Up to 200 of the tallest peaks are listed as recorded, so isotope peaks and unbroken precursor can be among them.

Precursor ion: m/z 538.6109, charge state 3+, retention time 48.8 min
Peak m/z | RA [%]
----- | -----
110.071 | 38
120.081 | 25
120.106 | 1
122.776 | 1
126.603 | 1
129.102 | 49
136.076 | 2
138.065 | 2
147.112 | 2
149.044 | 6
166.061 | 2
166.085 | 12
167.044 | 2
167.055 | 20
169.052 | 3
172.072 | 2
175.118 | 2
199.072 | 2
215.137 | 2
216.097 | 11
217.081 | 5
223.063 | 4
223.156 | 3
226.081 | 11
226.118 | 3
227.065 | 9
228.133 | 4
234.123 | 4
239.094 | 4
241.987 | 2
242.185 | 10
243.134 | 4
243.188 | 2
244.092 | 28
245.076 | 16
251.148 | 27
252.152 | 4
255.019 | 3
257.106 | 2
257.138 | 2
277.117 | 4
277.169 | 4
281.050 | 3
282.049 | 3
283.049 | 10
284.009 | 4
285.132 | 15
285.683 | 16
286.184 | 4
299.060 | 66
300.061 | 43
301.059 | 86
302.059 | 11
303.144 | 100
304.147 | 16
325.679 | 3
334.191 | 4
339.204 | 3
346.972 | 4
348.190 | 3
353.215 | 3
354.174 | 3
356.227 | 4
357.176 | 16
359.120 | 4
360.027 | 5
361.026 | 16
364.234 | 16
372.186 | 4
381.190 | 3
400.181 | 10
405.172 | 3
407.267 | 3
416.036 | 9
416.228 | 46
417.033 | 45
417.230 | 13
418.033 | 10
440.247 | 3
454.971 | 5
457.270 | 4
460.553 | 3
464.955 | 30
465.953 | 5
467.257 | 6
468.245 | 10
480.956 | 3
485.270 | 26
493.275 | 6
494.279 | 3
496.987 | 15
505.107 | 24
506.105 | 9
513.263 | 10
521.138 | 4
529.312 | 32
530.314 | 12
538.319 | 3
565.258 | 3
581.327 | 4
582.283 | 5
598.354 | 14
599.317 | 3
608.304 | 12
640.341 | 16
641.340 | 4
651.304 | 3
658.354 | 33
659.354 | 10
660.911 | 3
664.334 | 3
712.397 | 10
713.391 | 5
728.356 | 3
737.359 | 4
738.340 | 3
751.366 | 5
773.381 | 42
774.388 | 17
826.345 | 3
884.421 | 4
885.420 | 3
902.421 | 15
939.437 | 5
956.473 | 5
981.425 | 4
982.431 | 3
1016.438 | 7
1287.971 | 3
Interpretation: LKNELNEDEILHF [98%]
Monoisotopic mass: 1612.8097 Da; Share of listed intensity explained: 42%; Bond coverage: 11 of 12; Species: Homo sapiens
Fragment annotation:
y2	303.144
y3	416.228
y6	773.381
imm(H)	110.071
y5	658.354
y4	529.312
b4	485.270
imm(F)	120.081
y6 13C	774.388
y5-18	640.341
ILH internal	364.234
NEL internal	357.176
y2 13C	304.147
y2-18	285.132
y7	902.421
b5	598.354
y3 13C	417.230
y4 13C	530.314
y1	166.085
b6	712.397
y5 13C	659.354
b2	242.185
b4-17	468.245
b4-18	467.257
EILH internal	493.275
b8	956.473
b8-17	939.437
y5-18 13C	641.340
KNE internal	372.186
b5-17	581.327
b3	356.227
NED internal	359.120
EILH internal 13C	494.279
b6-17^2	348.190
b3-17	339.204
KNE-18 internal	354.174
b2 13C	243.188

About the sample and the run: Sample: Homo sapiens. Fragmentation by HCD.